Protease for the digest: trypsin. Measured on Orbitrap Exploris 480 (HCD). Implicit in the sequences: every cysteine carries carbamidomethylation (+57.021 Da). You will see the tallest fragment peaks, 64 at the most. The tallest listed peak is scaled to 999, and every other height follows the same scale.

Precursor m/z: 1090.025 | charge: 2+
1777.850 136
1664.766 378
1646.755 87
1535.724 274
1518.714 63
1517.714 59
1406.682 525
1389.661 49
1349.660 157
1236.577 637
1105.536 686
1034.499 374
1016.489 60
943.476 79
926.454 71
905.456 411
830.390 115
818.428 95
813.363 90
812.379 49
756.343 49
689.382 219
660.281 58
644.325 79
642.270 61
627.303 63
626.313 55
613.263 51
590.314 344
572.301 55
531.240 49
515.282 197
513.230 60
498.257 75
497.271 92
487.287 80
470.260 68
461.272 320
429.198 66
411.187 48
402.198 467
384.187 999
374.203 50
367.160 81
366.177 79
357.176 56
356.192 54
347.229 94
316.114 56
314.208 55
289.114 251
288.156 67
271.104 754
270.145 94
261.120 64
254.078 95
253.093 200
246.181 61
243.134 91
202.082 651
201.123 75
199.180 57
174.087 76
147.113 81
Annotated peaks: 147.113 y1, 246.181 y2, 347.229 y3, 461.272 y4, 590.314 y5, 689.382 y6, 818.428 y7, 905.456 y8, 1034.499 y9, 1105.536 y10, 1236.577 y11, 1349.660 y12, 1406.682 y13, 1535.724 y14, 1664.766 y15, 1777.850 y16, 202.082 b2, 289.114 b3, 402.198 b4, 515.282 b5, 644.325 b6, 830.390 b8, 943.476 b9, 572.301 y5-H2O, 1016.489 y9-H2O, 1389.661 y13-NH3, 1517.714 y14-H2O, 1646.755 y15-H2O, 271.104 b3-H2O, 384.187 b4-H2O, 497.271 b5-H2O, 498.257 b5-NH3, 626.313 b6-H2O, 627.303 b6-NH3, 756.343 b7-NH3, 812.379 b8-H2O, 813.363 b8-NH3, 926.454 b9-NH3, 174.087 a2, 261.120 a3, 374.203 a4, 487.287 a5, 201.123 internal SL, 243.134 internal IE, 270.145 internal SSL-H2O, 288.156 internal SSL, 314.208 internal SLI, 316.114 internal EEG, 429.198 internal IEEG, 1518.714 y14-H2O iso1
First choice: NSSLIEEGLMAESEVENTVK (very high)
Chemical formula: C90H151N23O37S
Matched intensity: 91%
Bond coverage: 18 of 19
Precursor neutral mass: 2178.035 Da
Order taken from the database: N1-S2